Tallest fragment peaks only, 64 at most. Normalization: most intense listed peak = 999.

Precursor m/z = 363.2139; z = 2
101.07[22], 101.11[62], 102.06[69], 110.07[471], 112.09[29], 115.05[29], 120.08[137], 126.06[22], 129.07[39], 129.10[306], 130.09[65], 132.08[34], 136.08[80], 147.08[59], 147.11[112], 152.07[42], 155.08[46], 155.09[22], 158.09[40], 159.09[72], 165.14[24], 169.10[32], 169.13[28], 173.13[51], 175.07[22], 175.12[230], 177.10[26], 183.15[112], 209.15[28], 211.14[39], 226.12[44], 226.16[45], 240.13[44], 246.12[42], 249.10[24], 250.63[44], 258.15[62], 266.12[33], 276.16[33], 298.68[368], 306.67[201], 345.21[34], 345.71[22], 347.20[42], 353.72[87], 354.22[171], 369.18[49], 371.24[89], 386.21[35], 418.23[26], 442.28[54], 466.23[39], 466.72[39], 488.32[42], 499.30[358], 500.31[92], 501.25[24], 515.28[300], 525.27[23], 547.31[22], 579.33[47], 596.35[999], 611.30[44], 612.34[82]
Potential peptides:
1. LPPAAEK 99%
PTMs: none | Calculated monoisotopic mass: 724.4119 Da | Bonds covered: 6 of 6 | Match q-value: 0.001 | Neutral mass: 724.413 Da
Interpreted peaks:
101.11,imm. K
102.06,imm. E
129.10,y1-H2O
130.09,y1-NH3
147.11,y1
183.15,a2
211.14,b2
258.15,y5^2
276.16,y2
306.67,y6^2
347.20,y3
418.23,y4
515.28,y5
612.34,y6

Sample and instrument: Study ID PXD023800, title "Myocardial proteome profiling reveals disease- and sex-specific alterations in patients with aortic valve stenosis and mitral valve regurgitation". Sampled organism(s): Homo sapiens. Experimental condition: run type: pooled QC; method: Q Exactive HF-X, label-free data-dependent acquisition, unfractionated. Digested with trypsin. Peptides were fragmented with HCD.